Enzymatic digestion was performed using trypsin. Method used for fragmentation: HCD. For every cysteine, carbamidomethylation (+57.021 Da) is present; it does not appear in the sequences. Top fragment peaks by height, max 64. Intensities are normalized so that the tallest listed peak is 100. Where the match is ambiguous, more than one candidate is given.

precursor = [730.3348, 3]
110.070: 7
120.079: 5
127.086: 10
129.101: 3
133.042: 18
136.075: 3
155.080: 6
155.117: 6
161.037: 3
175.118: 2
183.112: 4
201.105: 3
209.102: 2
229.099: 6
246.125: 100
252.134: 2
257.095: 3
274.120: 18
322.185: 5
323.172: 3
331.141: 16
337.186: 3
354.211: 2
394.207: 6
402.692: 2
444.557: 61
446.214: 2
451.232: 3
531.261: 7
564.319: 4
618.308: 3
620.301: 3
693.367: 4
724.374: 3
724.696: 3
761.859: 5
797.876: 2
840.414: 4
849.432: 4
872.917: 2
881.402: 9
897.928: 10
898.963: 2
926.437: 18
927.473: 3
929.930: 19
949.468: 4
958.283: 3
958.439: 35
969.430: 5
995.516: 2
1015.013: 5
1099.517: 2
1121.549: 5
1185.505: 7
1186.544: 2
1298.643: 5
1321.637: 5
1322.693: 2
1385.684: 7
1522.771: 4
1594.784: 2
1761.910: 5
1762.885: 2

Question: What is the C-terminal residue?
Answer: Arginine, symbol R.

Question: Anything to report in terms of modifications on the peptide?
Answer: The answer is yes: oxidation on M14.

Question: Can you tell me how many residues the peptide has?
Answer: 19 residues in total.

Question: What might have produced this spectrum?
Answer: CLGPPAAHSLSEEM[+15.9949]ELEFR
ID confidence: 99%

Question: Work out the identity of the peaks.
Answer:
246.125: a2
958.439: y17^2
929.930: y16^2
274.120: b2
926.437: y17-64^2
133.042: a1
331.141: b3
127.086: int GP-28
897.928: y16-64^2
881.402: y15^2
110.070: imm H
1185.505: y9
155.080: int GP
322.185: y2
120.079: imm F
969.430: y7
564.319: y4
451.232: y3
337.186: int PPAA
323.172: int GPPA
252.134: int GPP
446.214: b9^2
209.102: int AH
175.118: y1
402.692: b8^2

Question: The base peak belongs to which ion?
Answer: At m/z 246.125: a2, corresponding to the first 2 residues (CL), charge 1+, minus CO.